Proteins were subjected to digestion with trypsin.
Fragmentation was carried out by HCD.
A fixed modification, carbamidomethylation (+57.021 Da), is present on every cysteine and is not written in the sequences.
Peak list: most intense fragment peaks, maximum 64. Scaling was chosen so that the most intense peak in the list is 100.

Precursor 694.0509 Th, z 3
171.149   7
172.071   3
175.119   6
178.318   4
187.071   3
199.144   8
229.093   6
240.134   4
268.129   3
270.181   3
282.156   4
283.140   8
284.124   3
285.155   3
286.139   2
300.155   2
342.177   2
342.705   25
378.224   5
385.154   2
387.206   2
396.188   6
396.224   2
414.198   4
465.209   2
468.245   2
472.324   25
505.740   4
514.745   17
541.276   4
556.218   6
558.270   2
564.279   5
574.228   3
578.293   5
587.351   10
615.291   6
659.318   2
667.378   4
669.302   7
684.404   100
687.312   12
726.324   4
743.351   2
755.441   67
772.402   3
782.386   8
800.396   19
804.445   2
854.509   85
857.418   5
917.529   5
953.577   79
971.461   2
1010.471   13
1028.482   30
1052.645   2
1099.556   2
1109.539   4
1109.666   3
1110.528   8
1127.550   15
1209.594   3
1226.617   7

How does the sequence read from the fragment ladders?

Taking the precursor at m/z 694.0509 with its charge of 3+, we get a neutral mass of 2079.131 Da.

y series, C-terminal residue first, counted from water plus a proton (19.018):
y1 175.119: +156.101 = R
y? 472.324: +297.205 = a stretch that the mass alone does not identify
y? 587.351: +115.027 = D
y? 684.404: +97.053 = P
y? 755.441: +71.037 = A
y? 854.509: +99.068 = V
y? 953.577: +99.068 = V
y? 1052.645: +99.068 = V
y? 1109.666: +57.021 = G
Last y ion to MH+: 970.47 = a stretch that the mass alone does not identify

The b-ion series, read from the N-terminus, with a start of 1.007 (one proton):
b? 187.071: +186.064 = maybe W, or A + D, or E + G; order not shown
b? 286.139: +99.068 = V
b? 414.198: +128.059 = Q
b? 574.228: +160.030 = C(+57.02)
b? 687.312: +113.084 = L/I
b? 800.396: +113.084 = L/I
b? 857.418: +57.022 = G
b? 971.461: +114.043 = N
b? 1028.482: +57.021 = G
b? 1127.550: +99.068 = V
b? 1226.617: +99.067 = V

These steps get as far as (186.064 Da)VQCLLGNGVVVAPD(297.205 Da)R, leaving the gaps open. Mass does not tell L from I, so L stands for either.

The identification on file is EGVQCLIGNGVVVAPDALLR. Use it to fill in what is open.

186.064: EG, 186.064 by calculation
297.205: ALL, 297.205 by calculation
Its calculated mass is 2079.115 Da, and the precursor gives 2079.131.

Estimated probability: 90%
Fragment matches: 171.149 internal VV-CO, 172.071 internal GN, 175.119 y1, 187.071 b2, 199.144 internal VV, 229.093 internal GNG, 268.129 b3-H2O, 270.181 internal VVA, 284.124 internal APD, 285.155 internal GVQ, 286.139 b3, 300.155 internal DAL, 342.177 internal IGNG, 342.705 y6++, 378.224 y7++, 387.206 internal CLI, 396.188 b4-H2O, 414.198 b4, 472.324 y4, 556.218 b5-H2O, 574.228 b5, 587.351 y5, 659.318 a6, 667.378 y6-NH3, 669.302 b6-H2O, 684.404 y6, 687.312 b6, 755.441 y7, 772.402 a7, 782.386 b7-H2O, 800.396 b7, 854.509 y8, 857.418 b8, 953.577 y9, 971.461 b9, 1010.471 b10-H2O, 1028.482 b10, 1052.645 y10, 1099.556 a11, 1109.539 b11-H2O, 1109.666 y11, 1110.528 b11-NH3, 1127.550 b11, 1209.594 b12-NH3, 1226.617 b12